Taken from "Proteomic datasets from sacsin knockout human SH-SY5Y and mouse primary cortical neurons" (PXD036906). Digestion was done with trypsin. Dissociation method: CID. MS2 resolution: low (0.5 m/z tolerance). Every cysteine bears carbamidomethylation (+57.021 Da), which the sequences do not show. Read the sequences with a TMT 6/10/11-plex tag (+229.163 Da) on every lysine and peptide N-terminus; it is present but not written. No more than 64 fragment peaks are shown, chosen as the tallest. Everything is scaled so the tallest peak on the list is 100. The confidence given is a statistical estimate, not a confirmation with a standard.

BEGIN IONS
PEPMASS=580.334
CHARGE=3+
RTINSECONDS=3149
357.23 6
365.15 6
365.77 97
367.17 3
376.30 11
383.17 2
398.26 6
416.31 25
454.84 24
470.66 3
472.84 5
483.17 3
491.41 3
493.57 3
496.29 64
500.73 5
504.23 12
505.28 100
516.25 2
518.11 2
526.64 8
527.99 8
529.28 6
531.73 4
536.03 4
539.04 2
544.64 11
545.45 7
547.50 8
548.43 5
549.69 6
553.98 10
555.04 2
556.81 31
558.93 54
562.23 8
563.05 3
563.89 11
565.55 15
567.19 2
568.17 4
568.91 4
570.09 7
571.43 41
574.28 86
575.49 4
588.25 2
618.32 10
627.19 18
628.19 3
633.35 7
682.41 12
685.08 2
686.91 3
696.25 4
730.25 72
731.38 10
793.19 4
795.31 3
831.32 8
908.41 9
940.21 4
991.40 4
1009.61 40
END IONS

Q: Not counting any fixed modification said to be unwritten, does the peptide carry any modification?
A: No, nothing to report.

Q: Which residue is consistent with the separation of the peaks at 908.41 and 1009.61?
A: Measured gap 101.20 versus residue mass 101.05: a match to threonine (T).

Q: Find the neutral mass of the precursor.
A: 1737.980 Da, where the mass equals 3 times (m/z − 1.00728).

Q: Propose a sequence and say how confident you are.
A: HPYPALTPEQK
Estimated confidence: 99%
Competing matches: none

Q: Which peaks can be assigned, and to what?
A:
b7++: 505.28
y4++: 365.77
prec-H2O+++: 574.28
y4: 730.25
b7-H2O++: 496.29
b7: 1009.61
y8++: 556.81
y5++: 416.31
b6++: 454.84
b3: 627.19
y2: 504.23
b10++: 682.41
b8-H2O++: 544.64
y1: 376.30
b9++: 618.32
b8++: 553.98
y4 13C: 731.38
b6: 908.41
y5: 831.32
y3: 633.35
b5++: 398.26
y6++: 472.84
b5: 795.31
y10++: 686.91
b1: 367.17
b3 13C: 628.19

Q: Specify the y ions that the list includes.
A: y1, y2, y3, y4, y5, y6, y8 and y10.

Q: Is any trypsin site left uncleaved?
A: Count: 0.